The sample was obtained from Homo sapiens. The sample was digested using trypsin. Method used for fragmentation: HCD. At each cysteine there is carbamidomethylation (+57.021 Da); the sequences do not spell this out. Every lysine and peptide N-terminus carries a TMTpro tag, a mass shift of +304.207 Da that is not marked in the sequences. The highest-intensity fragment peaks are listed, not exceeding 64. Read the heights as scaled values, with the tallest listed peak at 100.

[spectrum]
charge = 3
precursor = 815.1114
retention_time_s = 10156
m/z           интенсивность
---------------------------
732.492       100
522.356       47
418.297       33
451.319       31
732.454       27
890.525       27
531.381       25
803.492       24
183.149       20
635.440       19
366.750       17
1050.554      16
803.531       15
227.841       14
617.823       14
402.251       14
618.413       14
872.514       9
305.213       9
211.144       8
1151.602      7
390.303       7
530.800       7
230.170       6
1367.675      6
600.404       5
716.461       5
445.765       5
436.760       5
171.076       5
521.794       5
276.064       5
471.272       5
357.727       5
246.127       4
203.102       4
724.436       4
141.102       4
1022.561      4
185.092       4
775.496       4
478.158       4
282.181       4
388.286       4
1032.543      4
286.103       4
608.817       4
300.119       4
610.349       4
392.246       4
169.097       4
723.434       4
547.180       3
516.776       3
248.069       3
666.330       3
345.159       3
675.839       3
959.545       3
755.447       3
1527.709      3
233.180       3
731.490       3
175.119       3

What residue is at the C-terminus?
It is lysine (K).

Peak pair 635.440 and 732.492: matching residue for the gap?
A gap of 97.052 fits proline (P), residue mass 97.053.

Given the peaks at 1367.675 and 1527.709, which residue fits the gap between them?
The distance between the peaks is 160.034, which fits the residue mass of cysteine (C) with carbamidomethylation, 160.031.

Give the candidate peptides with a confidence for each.
1) IISNASCTTN[+0.9840]CLAPLAK (0.98)

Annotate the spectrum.
732.492 = y4; 522.356 = y2; 418.297 = b1; 451.319 = y1; 732.454 = b4; 890.525 = b6; 531.381 = b2; 803.492 = b5; 183.149 = internal PL-CO; 635.440 = y3; 366.750 = y4 2+; 1050.554 = b7; 803.531 = y5; 618.413 = b3; 872.514 = b6-H2O; 305.213 = intact tag; 211.144 = internal PL; 1151.602 = b8; 390.303 = a1; 1367.675 = b10; 600.404 = b3-H2O; 276.064 = internal N[+0.9840]C; 203.102 = internal TT; 141.102 = internal AP-CO; 1022.561 = a7; 185.092 = internal TT-H2O; 775.496 = a5; 478.158 = internal CTTN[+0.9840]; 282.181 = internal LAP; 1032.543 = b7-H2O; 169.097 = internal AP; 248.069 = internal SC; 345.159 = internal CLA; 1527.709 = b11

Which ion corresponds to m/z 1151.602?
mz=1151.602; ion=b8; description=the first 8 residues (IISNASCT), charge 1+

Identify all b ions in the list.
b1, b2, b3, b4, b5, b6, b7, b8, b10 and b11.